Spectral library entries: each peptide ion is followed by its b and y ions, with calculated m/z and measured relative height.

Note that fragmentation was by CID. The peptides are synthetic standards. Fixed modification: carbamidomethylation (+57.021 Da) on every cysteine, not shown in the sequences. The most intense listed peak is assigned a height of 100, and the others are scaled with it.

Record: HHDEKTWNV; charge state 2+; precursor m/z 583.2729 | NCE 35
MZ 232.129 INT 5 y2
MZ 260.101 INT 2 b4++
MZ 275.125 INT 35 b2
MZ 324.148 INT 1 b5++
MZ 324.179 INT 1 y5++
MZ 374.672 INT 1 b6++
MZ 388.701 INT 1 y6++
MZ 390.152 INT 6 b3
MZ 418.208 INT 5 y3
MZ 467.712 INT 8 b7++
MZ 514.743 INT 100 y8++
MZ 519.195 INT 16 b4
MZ 519.256 INT 16 y4
MZ 524.733 INT 27 b8++
MZ 647.290 INT 12 b5
MZ 647.351 INT 12 y5
MZ 748.337 INT 4 b6
MZ 776.394 INT 15 y6
MZ 891.421 INT 53 y7
MZ 934.417 INT 7 b7
MZ 1028.480 INT 9 y8
MZ 1048.459 INT 1 b8

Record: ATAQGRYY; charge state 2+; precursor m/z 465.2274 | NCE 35
MZ 173.092 INT 21 b2
MZ 182.081 INT 21 y1
MZ 244.129 INT 3 b3
MZ 293.159 INT 2 b6++
MZ 343.666 INT 9 y5++
MZ 345.145 INT 16 y2
MZ 372.188 INT 23 b4
MZ 374.690 INT 9 b7++
MZ 379.185 INT 100 y6++
MZ 429.209 INT 1 b5
MZ 429.709 INT 20 y7++
MZ 501.246 INT 6 y3
MZ 558.267 INT 87 y4
MZ 585.310 INT 17 b6
MZ 686.326 INT 44 y5
MZ 748.374 INT 35 b7
MZ 757.363 INT 70 y6
MZ 858.410 INT 1 y7

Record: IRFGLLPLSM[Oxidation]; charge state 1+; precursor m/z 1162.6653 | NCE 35
MZ 366.169 INT 3 y3
MZ 417.261 INT 4 b3
MZ 463.222 INT 42 y4
MZ 474.282 INT 2 b4
MZ 576.306 INT 8 y5
MZ 587.366 INT 12 b5
MZ 700.450 INT 75 b6
MZ 746.412 INT 1 y7
MZ 797.503 INT 1 b7
MZ 893.480 INT 24 y8
MZ 910.587 INT 19 b8
MZ 997.619 INT 100 b9
MZ 1049.581 INT 5 y9